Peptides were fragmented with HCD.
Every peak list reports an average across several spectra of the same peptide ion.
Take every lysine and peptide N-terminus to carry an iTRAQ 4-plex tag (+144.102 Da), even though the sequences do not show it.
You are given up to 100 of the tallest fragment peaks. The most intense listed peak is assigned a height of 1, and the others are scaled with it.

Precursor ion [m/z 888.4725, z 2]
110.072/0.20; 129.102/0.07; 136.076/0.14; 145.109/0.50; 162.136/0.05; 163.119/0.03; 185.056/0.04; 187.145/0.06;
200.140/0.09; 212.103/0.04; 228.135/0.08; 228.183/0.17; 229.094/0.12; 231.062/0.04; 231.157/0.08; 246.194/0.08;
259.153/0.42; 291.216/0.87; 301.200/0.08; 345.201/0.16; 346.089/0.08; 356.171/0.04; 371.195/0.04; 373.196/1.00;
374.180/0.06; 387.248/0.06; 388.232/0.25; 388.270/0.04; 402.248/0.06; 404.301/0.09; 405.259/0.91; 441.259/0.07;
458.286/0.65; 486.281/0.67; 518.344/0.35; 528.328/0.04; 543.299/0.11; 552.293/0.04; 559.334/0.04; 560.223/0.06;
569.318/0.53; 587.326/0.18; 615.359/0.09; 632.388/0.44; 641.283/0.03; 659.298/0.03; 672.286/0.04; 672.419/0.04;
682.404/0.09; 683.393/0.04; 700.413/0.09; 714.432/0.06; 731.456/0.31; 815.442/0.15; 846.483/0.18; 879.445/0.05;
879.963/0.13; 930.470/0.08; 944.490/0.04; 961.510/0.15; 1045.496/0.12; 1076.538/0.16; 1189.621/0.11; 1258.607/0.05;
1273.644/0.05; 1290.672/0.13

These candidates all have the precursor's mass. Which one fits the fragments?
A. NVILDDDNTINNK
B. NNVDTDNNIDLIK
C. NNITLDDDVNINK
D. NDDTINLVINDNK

C.

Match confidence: 99%
Assigned peaks:
* 145.109 = cleaved tag
* 200.140 = internal NI-CO
* 228.135 = internal NI
* 231.062 = internal DD
* 231.157 = a1
* 259.153 = b1
* 291.216 = y1
* 345.201 = a2
* 346.089 = internal DDD
* 356.171 = b2-NH3
* 373.196 = b2
* 387.248 = y2-H2O
* 388.232 = y2-NH3
* 405.259 = y2
* 458.286 = a3
* 486.281 = b3
* 518.344 = y3
* 559.334 = a4
* 569.318 = b4-H2O
* 587.326 = b4
* 615.359 = y4-NH3
* 632.388 = y4
* 672.419 = a5
* 682.404 = b5-H2O
* 683.393 = b5-NH3
* 700.413 = b5
* 714.432 = y5-NH3
* 731.456 = y5
* 815.442 = b6
* 846.483 = y6
* 879.963 = precursor-NH3++
* 930.470 = b7
* 944.490 = y7-NH3
* 961.510 = y7
* 1045.496 = b8
* 1076.538 = y8
* 1189.621 = y9
* 1258.607 = b10
* 1273.644 = y10-NH3
* 1290.672 = y10